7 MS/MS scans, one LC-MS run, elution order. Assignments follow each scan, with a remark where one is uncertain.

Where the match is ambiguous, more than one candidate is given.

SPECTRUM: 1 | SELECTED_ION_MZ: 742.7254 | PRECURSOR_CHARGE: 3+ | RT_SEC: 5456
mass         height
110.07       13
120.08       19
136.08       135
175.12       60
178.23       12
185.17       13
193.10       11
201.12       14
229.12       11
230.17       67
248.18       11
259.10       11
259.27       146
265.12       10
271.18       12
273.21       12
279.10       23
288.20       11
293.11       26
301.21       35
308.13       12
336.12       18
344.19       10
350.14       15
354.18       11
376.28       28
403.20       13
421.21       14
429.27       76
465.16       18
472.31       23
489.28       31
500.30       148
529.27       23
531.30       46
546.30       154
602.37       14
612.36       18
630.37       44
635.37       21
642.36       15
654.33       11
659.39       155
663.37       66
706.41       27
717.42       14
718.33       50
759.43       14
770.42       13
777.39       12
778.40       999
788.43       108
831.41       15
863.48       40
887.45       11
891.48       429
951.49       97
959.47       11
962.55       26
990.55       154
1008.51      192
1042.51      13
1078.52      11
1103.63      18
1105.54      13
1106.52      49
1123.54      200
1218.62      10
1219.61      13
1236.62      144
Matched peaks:
m/z 136.08: imm. Y
m/z 175.12: y1
m/z 201.12: SI internal
m/z 229.12: DL internal
m/z 230.17: intact tag
m/z 259.10: GGGS internal
m/z 265.12: YE-CO internal
m/z 271.18: y2-NH3
m/z 273.21: a1
m/z 279.10: YD internal
m/z 288.20: y2
m/z 293.11: YE internal
m/z 301.21: b1
m/z 336.12: N[Deamidated]GY internal
m/z 350.14: AYD internal
m/z 429.27: b2
m/z 465.16: N[Deamidated]GYE internal
m/z 472.31: a3
m/z 489.28: y5
m/z 500.30: b3
m/z 529.27: y6-NH3
m/z 546.30: y6
m/z 635.37: a4
m/z 642.36: y7-NH3
m/z 659.39: y7
m/z 663.37: b4
m/z 770.42: y8-H2O
m/z 778.40: b5
m/z 788.43: y8
m/z 863.48: a6
m/z 891.48: b6
m/z 951.49: y9
m/z 962.55: a7
m/z 990.55: b7
m/z 1008.51: y10
m/z 1103.63: b8
m/z 1105.54: y11-H2O
m/z 1106.52: y11-NH3
m/z 1123.54: y11
m/z 1218.62: y12-H2O
m/z 1236.62: y12
Top hit: [TMT6plex]-AQAYDLVLN[Deamidated]GYELGGGSIR
Conf.: firm

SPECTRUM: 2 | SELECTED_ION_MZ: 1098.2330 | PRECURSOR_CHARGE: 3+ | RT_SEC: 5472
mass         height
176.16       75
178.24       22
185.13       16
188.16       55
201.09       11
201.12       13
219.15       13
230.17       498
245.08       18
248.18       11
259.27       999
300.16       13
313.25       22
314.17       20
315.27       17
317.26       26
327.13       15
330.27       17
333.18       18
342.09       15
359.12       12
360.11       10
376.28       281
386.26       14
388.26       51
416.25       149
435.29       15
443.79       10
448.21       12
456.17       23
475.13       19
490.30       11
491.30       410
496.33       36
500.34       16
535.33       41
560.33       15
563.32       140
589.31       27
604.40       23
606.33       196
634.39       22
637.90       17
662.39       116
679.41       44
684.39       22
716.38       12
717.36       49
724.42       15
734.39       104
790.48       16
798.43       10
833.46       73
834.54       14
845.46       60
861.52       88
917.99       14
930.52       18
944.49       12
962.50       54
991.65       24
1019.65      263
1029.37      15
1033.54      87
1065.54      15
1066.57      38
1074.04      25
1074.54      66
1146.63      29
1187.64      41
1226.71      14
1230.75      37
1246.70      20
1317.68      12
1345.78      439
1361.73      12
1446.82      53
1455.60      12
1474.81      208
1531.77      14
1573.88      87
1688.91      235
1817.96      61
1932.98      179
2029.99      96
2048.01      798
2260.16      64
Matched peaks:
m/z 185.13: LA internal
m/z 201.09: AE internal
m/z 230.17: intact tag
m/z 245.08: DE internal
m/z 300.16: AEV internal
m/z 314.17: LAE internal
m/z 327.13: PND internal
m/z 342.09: DED-H2O internal
m/z 359.12: NDE internal
m/z 360.11: DED internal
m/z 376.28: y1
m/z 388.26: a1
m/z 416.25: b1
m/z 456.17: PNDE internal
m/z 475.13: DEDD internal
m/z 491.30: y2
m/z 535.33: a2
m/z 563.32: b2
m/z 589.31: y3-NH3
m/z 604.40: FVK[TMT6plex] internal
m/z 606.33: y3
m/z 634.39: a3
m/z 662.39: b3
m/z 684.39: K[TMT6plex]PND internal
m/z 716.38: y4-H2O
m/z 717.36: y4-NH3
m/z 734.39: y4
m/z 833.46: y5
m/z 944.49: y6-H2O
m/z 962.50: y6
m/z 991.65: a4
m/z 1019.65: b4
m/z 1033.54: y7
m/z 1074.04: b14++
m/z 1146.63: y8
m/z 1230.75: b6
m/z 1345.78: b7
m/z 1446.82: a8
m/z 1474.81: b8
m/z 1573.88: b9
m/z 1688.91: b10
m/z 1817.96: b11
m/z 1932.98: b12
m/z 2029.99: b13-H2O
m/z 2048.01: b13
m/z 2260.16: b15
Top hit: [TMT6plex]-WFVK[TMT6plex]PNDEVDEDDVLAEVQN[Deamidated]DK[TMT6plex]
Conf.: firm

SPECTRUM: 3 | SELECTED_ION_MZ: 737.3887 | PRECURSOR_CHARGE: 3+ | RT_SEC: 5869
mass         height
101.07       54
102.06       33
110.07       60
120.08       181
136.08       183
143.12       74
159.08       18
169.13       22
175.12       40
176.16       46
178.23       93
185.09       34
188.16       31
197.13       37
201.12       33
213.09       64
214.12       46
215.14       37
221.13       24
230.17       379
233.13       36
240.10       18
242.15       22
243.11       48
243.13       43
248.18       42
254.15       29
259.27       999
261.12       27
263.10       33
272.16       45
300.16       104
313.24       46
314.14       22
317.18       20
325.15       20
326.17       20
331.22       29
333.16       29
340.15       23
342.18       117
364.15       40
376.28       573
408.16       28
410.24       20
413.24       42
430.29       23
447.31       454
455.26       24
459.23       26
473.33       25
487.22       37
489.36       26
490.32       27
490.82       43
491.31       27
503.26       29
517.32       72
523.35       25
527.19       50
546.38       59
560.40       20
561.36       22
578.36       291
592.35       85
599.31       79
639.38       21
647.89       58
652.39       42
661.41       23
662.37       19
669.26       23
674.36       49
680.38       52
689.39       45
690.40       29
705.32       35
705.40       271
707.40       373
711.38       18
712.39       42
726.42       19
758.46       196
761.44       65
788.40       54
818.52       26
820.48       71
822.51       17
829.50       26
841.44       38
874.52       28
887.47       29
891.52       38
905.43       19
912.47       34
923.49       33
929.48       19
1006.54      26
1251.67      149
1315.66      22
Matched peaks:
m/z 101.07: imm. Q
m/z 102.06: imm. E
m/z 120.08: imm. F
m/z 214.12: b2
m/z 230.17: intact tag
m/z 254.15: IGT-H2O internal
m/z 272.16: IGT internal
m/z 300.16: DAI internal
m/z 325.15: b3-NH3
m/z 342.18: b3
m/z 364.15: TFD internal
m/z 376.28: y1
m/z 430.29: y2-NH3
m/z 447.31: y2
m/z 455.26: b4
m/z 578.36: y3
m/z 689.39: y4-H2O
m/z 707.40: y4
m/z 726.42: b7
m/z 820.48: y5
m/z 841.44: y13-NH3++
m/z 891.52: y6
m/z 1006.54: y7
Top hit: VNQIGTLTETFDAIEMAK[TMT6plex]
Conf.: firm

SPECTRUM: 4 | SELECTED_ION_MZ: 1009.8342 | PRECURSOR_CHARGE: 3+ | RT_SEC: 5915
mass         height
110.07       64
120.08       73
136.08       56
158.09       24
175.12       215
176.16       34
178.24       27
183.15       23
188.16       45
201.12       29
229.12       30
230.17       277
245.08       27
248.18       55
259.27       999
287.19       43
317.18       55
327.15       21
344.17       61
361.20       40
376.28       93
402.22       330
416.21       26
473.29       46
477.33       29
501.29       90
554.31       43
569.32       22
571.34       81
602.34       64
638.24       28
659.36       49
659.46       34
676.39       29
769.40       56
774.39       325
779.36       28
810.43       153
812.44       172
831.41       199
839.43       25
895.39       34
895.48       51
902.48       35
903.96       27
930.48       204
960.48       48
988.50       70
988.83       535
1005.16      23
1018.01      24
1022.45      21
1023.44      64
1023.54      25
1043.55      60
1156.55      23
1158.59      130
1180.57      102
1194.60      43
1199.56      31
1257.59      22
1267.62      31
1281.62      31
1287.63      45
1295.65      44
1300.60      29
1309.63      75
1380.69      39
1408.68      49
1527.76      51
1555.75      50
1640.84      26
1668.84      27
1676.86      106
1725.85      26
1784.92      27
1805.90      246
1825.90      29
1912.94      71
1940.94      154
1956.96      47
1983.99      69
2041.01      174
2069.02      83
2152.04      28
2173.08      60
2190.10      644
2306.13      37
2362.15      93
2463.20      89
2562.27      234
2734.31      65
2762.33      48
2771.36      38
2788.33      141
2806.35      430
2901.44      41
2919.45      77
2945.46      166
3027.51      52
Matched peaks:
m/z 120.08: imm. F
m/z 158.09: y1-NH3
m/z 175.12: y1
m/z 230.17: intact tag
m/z 287.19: b1
m/z 344.17: y2-NH3
m/z 361.20: y2
m/z 402.22: b2
m/z 473.29: a3
m/z 501.29: b3
m/z 554.31: y4-NH3
m/z 571.34: y4
m/z 602.34: b4
m/z 659.36: b5
m/z 774.39: b6
m/z 812.44: y7
m/z 831.41: b7
m/z 895.48: y8-CH4SO
m/z 902.48: a8
m/z 930.48: b8
m/z 988.50: parent-CH4SO+++
m/z 1023.54: y9-CH4SO
m/z 1043.55: b9
m/z 1158.59: b10
m/z 1194.60: y11-CH4SO
m/z 1380.69: a12
m/z 1408.68: b12
m/z 1527.76: a13
m/z 1555.75: b13
m/z 1640.84: a14
m/z 1668.84: b14
m/z 1805.90: y16-CH4SO
m/z 1912.94: a17
m/z 1940.94: b17
m/z 2041.01: a18
m/z 2069.02: b18
m/z 2152.04: b19-CH4SO
m/z 2190.10: y20-CH4SO
m/z 2306.13: b21-CH4SO
m/z 2362.15: y22-CH4SO
m/z 2463.20: y23-CH4SO
m/z 2562.27: y24-CH4SO
Top hit: [TMT6plex]-GDVTGDGVIDEVFLTGNQM[Oxidation]PGSPLWR + a sodium ion in place of a proton (+21.982 Da) (site open)
Conf.: good

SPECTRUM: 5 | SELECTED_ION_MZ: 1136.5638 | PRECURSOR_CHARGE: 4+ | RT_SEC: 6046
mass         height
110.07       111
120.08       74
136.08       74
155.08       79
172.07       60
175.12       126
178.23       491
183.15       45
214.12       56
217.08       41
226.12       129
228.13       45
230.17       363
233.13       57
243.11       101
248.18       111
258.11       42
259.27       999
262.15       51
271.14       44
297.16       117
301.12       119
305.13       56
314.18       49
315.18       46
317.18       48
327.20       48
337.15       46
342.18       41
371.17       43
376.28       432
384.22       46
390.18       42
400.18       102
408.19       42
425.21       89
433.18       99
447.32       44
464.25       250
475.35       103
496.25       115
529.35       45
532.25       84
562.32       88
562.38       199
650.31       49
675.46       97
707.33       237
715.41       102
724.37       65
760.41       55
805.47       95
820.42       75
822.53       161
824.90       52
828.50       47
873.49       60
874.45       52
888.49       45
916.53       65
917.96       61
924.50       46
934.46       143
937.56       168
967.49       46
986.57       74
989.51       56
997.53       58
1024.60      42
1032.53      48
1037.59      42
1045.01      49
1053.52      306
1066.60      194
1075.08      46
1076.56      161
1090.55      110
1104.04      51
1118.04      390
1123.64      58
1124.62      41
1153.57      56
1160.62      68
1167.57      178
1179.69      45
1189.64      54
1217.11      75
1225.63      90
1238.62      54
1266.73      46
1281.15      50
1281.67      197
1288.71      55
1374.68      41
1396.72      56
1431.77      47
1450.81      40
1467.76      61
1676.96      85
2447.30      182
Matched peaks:
m/z 110.07: imm. H
m/z 175.12: y1
m/z 230.17: intact tag
m/z 315.18: y3-H2O
m/z 888.49: y8
m/z 989.51: y9
m/z 1076.56: y10
m/z 1189.64: y11
m/z 1431.77: y13
Top hit: [TMT6plex]-TTDVTGIIHLPEGVEMVMPGDN[Deamidated]TEMNVELISTIAIEEGTR at M+1
Conf.: speculative
Runners-up: [TMT6plex]-TTDVTGIIHLPEGVEMVMPGDNTEMN[Deamidated]VELISTIAIEEGTR at M+1 [speculative]; [TMT6plex]-TTDVTGIIHLPEGVEMVMPGDNTEMNVELISTIAIEEGTR at M+2 [speculative]
Deamidation and a 13C precursor both add about 1 Da.

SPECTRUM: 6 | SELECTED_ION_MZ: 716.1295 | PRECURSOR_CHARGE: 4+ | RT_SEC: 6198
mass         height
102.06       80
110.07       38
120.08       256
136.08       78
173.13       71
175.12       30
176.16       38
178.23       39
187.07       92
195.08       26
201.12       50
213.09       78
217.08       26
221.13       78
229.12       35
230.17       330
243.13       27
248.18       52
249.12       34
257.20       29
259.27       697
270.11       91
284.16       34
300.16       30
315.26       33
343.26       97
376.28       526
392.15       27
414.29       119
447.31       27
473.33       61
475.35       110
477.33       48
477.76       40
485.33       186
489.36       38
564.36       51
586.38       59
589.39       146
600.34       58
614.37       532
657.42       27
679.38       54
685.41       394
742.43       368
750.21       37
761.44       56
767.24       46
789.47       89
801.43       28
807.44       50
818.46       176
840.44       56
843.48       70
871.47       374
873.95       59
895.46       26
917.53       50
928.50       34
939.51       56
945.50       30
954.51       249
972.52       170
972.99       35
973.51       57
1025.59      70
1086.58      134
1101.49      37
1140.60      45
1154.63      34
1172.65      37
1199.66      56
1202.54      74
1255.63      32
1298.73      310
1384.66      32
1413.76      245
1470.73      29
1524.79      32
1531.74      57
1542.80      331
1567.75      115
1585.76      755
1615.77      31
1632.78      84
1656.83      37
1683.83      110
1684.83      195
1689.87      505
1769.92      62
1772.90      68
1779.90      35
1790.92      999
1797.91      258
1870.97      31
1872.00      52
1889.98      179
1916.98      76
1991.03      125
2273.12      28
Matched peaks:
m/z 102.06: imm. E
m/z 120.08: imm. F
m/z 173.13: TV-CO internal
m/z 187.07: GE internal
m/z 201.12: TV internal
m/z 221.13: TF-CO internal
m/z 230.17: intact tag
m/z 249.12: TF internal
m/z 315.26: a1
m/z 343.26: b1
m/z 376.28: y1
m/z 414.29: b2
m/z 475.35: y2
m/z 485.33: b3
m/z 586.38: a4
m/z 589.39: y3
m/z 614.37: b4
m/z 657.42: a5
m/z 685.41: b5
m/z 742.43: b6
m/z 761.44: y5
m/z 801.43: y6-NH3
m/z 818.46: y6
m/z 843.48: a7
m/z 871.47: b7
m/z 917.53: y7
m/z 945.50: y15++
m/z 954.51: b8-H2O
m/z 972.52: b8
m/z 1154.63: b10-H2O
m/z 1172.65: b10
m/z 1470.73: b12
m/z 1524.79: y12-H2O
m/z 1542.80: y12
m/z 1567.75: b13-H2O
m/z 1585.76: b13
m/z 1656.83: a14
m/z 1684.83: b14
m/z 1689.87: y13
m/z 1769.92: a15
m/z 1772.90: y14-H2O
m/z 1779.90: b15-H2O
m/z 1790.92: y14
m/z 1797.91: b15
m/z 1889.98: y15
m/z 1991.03: y16
m/z 2273.12: b20
Top hit: [TMT6plex]-LAAEAGETVTFEDVLFVGGDNVK[TMT6plex] and a sodium ion in place of a proton (+21.982 Da), position not fixed by the fragments
Conf.: good

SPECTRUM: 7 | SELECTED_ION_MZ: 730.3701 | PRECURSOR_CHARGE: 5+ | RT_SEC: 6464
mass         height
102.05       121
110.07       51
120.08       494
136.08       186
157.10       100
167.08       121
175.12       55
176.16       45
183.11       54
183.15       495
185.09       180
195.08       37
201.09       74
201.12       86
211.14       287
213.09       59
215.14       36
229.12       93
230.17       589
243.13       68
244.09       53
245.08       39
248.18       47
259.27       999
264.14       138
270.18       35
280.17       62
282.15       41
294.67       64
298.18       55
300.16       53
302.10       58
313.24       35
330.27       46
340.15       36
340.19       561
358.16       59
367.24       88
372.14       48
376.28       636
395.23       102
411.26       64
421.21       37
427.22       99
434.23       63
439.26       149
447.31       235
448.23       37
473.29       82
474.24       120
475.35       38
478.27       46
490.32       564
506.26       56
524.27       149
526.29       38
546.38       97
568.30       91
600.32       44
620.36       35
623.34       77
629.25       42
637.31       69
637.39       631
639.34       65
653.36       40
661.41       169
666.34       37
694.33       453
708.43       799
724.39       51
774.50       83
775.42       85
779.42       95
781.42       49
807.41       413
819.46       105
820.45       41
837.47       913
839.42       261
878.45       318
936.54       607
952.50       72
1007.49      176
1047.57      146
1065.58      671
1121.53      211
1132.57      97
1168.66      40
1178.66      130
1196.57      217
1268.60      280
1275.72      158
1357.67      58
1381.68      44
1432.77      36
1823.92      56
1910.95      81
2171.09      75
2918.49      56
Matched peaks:
m/z 102.05: imm. E
m/z 120.08: imm. F
m/z 136.08: imm. Y
m/z 157.10: PS-CO internal
m/z 167.08: PS-H2O internal
m/z 183.15: PI-CO internal
m/z 185.09: PS internal
m/z 201.09: AE internal
m/z 201.12: EV-CO internal
m/z 211.14: PI internal
m/z 215.14: TL internal
m/z 229.12: EV internal
m/z 230.17: intact tag
m/z 243.13: IE internal
m/z 244.09: EN internal
m/z 264.14: PSP-H2O internal
m/z 280.17: SPI-H2O internal
m/z 282.15: PSP internal
m/z 298.18: SPI internal
m/z 300.16: VEA internal
m/z 340.15: EVE-H2O internal
m/z 340.19: PIE internal
m/z 358.16: EVE internal
m/z 376.28: y1
m/z 395.23: PSPI internal
m/z 427.22: SPIE internal
m/z 439.26: PIEV internal
m/z 473.29: y2-NH3
m/z 474.24: b2
m/z 490.32: y2
m/z 524.27: PSPIE internal
m/z 568.30: PIEVE internal
m/z 620.36: y3-NH3
m/z 623.34: PSPIEV internal
m/z 637.31: b3
m/z 637.39: y3
m/z 639.34: PIEVEA internal
m/z 694.33: b4
m/z 708.43: y4
m/z 779.42: a5
m/z 807.41: b5
m/z 819.46: y5-H2O
m/z 820.45: y5-NH3
m/z 837.47: y5
m/z 878.45: b6
m/z 936.54: y6
m/z 1007.49: b7
m/z 1047.57: y7-H2O
m/z 1065.58: y7
m/z 1121.53: b8
m/z 1178.66: y8
m/z 1268.60: b9
m/z 1275.72: y9
m/z 1381.68: b10
m/z 1823.92: parent++
Top hit: [TMT6plex]-EDYGIAENFLYTLNGEEPSPIEVEAFNK[TMT6plex] at M+1
Conf.: fair
Runners-up: [TMT6plex]-EDYGIAENFLYTLN[Deamidated]GEEPSPIEVEAFNK[TMT6plex] [speculative]
Deamidation and a 13C precursor both add about 1 Da.

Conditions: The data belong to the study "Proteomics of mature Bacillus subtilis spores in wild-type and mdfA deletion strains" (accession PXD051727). This sample is of Bacillus subtilis PY79 origin. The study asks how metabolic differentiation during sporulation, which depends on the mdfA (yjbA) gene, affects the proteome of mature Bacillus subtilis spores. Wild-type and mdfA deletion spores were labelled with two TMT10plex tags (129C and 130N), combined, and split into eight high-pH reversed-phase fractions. Conditions of this sample: strain: PY79; material: mature spores; extract: high pH reversed-phase peptide fraction; fraction: 3. The sample was digested using trypsin. MS used: Orbitrap Fusion.